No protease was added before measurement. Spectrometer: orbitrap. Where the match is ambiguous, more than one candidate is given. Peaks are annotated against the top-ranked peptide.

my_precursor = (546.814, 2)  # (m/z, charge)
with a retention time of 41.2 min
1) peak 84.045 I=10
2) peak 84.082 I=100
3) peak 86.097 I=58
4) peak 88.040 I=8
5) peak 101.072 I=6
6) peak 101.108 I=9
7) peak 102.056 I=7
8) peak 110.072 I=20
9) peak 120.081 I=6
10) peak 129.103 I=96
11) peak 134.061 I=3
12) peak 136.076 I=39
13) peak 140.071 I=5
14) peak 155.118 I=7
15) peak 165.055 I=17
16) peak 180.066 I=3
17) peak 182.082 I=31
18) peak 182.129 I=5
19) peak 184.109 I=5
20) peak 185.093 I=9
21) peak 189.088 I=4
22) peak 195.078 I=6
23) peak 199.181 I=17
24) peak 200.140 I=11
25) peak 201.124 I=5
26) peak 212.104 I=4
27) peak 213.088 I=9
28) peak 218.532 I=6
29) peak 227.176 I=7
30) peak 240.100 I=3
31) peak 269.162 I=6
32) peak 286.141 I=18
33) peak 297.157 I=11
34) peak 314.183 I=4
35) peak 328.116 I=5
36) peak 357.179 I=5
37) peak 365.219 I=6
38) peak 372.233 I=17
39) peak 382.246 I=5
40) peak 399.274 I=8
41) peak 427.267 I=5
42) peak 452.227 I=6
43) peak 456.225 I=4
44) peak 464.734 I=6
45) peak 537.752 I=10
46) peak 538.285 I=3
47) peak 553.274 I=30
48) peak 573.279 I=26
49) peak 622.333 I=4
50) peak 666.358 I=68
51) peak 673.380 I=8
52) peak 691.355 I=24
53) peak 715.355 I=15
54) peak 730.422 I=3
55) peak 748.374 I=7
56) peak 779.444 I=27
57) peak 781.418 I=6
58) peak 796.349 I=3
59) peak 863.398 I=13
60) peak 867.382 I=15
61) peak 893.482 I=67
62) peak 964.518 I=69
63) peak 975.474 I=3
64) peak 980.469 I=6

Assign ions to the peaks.
182.082 y1+ +Y, 452.227 y3+ +NR, 553.274 y4+ +T, 666.358 y5+ +L, 779.444 y6+ +I, 893.482 y7+ +N, 964.518 y8+ +A, 200.140 b2+ +KA, 314.183 b3+ +N, 427.267 b4+ +I, 182.129 b2-H2O+, 297.157 b3-NH3+, 101.108 a1+, 399.274 a4+, 199.181 int(IL-CO), 227.176 int(IL), 84.082 Imm-K-NH3, 86.097 Imm-L/I, 136.076 Imm-Y

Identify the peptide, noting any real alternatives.
* KANILTNRY 0.99

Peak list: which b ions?
b2, b3 and b4.

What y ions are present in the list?
y1, y3, y4, y5, y6, y7 and y8.

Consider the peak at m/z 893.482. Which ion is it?
Ion: y7+. m/z: 893.482. Corresponds to the last 7 residues (NILTNRY), charge 1+.